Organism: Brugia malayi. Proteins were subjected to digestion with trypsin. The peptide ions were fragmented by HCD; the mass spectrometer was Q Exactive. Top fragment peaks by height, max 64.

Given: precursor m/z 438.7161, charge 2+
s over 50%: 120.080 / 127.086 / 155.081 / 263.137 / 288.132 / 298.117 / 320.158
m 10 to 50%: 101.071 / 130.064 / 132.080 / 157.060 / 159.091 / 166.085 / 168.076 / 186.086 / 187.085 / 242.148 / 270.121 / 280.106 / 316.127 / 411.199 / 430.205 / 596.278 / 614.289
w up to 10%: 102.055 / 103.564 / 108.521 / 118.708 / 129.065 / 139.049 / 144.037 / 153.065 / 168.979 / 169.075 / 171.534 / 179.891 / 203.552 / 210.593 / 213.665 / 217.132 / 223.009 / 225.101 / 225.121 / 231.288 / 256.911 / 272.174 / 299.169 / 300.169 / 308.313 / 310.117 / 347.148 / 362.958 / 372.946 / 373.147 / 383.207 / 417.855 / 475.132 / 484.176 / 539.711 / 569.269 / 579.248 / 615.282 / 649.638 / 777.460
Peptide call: EWIQGPF
Estimated probability: 90%
PTMs: none
Elemental formula: C43H57N9O11
Calculated monoisotopic mass: 875.4178 Da
Mass error: -0.1 ppm
Bond coverage: 4 of 6
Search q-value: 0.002
Protein: Malate dehydrogenase (bma-mdh-1, A0A0H5S0U1)
Position in protein: 222-228
Organism: Brugia malayi
Neutral mass: 875.418 Da
Specificity: one end was not made by the enzyme
Order taken from the database: E1-W2, I3-Q4
Ion assignments: y1 166.09, y2 263.14, y3 320.16, b2 316.13, b5 614.29, b2-H2O 298.12, b3-H2O 411.20, b5-H2O 596.28, a1 102.06, a2 288.13, precursor-NH3 2+ 430.21, internal GP-CO 127.09, internal GP 155.08, internal QG 186.09, internal IQ 242.15, internal WI-CO 272.17, internal IQG 299.17, internal WI 300.17, imm(Q) 101.07, imm(F) 120.08, imm(W) 159.09